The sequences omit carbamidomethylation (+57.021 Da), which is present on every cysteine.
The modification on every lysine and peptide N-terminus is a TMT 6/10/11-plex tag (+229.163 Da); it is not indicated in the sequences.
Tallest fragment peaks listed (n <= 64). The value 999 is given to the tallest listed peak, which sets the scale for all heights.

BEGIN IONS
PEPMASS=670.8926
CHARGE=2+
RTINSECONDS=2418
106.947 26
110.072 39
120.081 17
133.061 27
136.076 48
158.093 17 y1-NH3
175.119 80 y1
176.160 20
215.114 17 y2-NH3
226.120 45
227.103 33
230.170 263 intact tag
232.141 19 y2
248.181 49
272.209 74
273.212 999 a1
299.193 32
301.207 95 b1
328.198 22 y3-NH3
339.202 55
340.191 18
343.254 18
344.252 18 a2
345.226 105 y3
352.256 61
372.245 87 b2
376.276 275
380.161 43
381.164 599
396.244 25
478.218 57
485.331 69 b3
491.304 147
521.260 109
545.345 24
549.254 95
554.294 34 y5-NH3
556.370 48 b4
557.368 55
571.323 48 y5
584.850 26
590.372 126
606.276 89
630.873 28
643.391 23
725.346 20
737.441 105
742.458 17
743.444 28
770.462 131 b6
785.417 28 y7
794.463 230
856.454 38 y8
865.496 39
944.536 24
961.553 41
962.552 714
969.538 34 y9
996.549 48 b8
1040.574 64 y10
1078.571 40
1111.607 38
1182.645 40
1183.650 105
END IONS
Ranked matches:
1. AALADVPELGR [99%]
Elemental formula: C56[13C]4H102N15[15N]O18
Monoisotopic mass: 1339.7663 Da
Error: +3.3 ppm
Share of listed intensity explained: 38%
Bonds covered: 8 of 10
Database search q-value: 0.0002
Protein match: 1,4-alpha-glucan branching enzyme (Gbe1, A0A0G2JTB2)
Neutral mass: 1339.771 Da
Residues the ladder does not order: D5-V6, P7-E8

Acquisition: Material from Rattus norvegicus was analysed. Experimental condition: material: adenohypophysis; multiplexed conditions: negative control and GnRH (gonadorelin) treated. Digestion enzyme: trypsin. The measurements used Q Exactive HF as the mass spectrometer and HCD for fragmentation.